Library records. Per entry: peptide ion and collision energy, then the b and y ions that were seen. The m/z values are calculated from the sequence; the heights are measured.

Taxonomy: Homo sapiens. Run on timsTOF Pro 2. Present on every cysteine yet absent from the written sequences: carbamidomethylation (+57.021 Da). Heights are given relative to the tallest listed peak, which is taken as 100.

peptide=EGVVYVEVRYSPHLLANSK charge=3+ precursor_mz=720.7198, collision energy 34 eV
286.140 = 75 b(3)
348.188 = 22 y(3)
385.208 = 19 b(4)
419.225 = 11 y(4)
440.256 = 26 y(8)^2
483.772 = 18 y(9)^2
516.280 = 11 b(9)^2
532.309 = 25 y(5)
548.271 = 21 b(5)
641.327 = 14 b(11)^2
643.354 = 16 y(11)^2
645.393 = 40 y(6)
647.340 = 10 b(6)
689.854 = 20 b(12)^2
692.888 = 21 y(12)^2
757.410 = 65 y(13)^2
758.383 = 15 b(13)^2
776.383 = 17 b(7)
782.452 = 16 y(7)
806.944 = 46 y(14)^2
814.925 = 19 b(14)^2
875.451 = 10 b(8)
879.505 = 11 y(8)
888.476 = 100 y(15)^2
906.986 = 11 b(16)^2
938.010 = 80 y(16)^2
964.007 = 15 b(17)^2
966.537 = 10 y(9)
987.544 = 34 y(17)^2
1007.523 = 7 b(18)^2
1016.055 = 29 y(18)^2
1031.552 = 21 b(9)
1129.600 = 20 y(10)
1281.647 = 12 b(11)
1612.881 = 5 y(14)

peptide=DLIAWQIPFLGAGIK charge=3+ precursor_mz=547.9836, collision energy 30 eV
342.202 = 50 b(3)
401.745 = 100 y(8)^2
727.377 = 76 b(6)
802.482 = 58 y(8)
915.566 = 6 y(9)
1043.625 = 33 y(10)
1084.583 = 29 b(9)

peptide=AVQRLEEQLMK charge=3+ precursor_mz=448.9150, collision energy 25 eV
391.237 = 28 y(3)
455.272 = 41 b(4)
519.296 = 38 y(4)
523.787 = 75 y(8)^2
587.816 = 100 y(9)^2
637.350 = 67 y(10)^2
648.339 = 14 y(5)
697.399 = 22 b(6)
777.381 = 55 y(6)
954.500 = 36 b(8)

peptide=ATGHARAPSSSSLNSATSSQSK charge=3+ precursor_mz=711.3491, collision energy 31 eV
468.736 = 83 b(10)^2
511.759 = 100 y(10)^2
612.310 = 74 b(13)^2
637.315 = 72 y(6)
669.331 = 90 b(14)^2
708.352 = 68 y(7)
712.847 = 92 b(15)^2
748.366 = 84 b(16)^2
795.384 = 54 y(8)
883.437 = 60 y(18)^2
909.427 = 64 y(9)
936.465 = 94 b(10)
1031.001 = 63 y(21)^2
1223.613 = 26 b(13)

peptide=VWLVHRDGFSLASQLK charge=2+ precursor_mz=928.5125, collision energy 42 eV
286.155 = 66 b(2)
388.255 = 100 y(3)
475.287 = 57 y(4)
546.325 = 45 y(5)
791.468 = 42 b(6)
906.494 = 35 b(7)
950.531 = 35 y(9)
1065.557 = 35 y(10)
1110.584 = 18 b(9)
1221.659 = 60 y(11)
1457.786 = 53 y(13)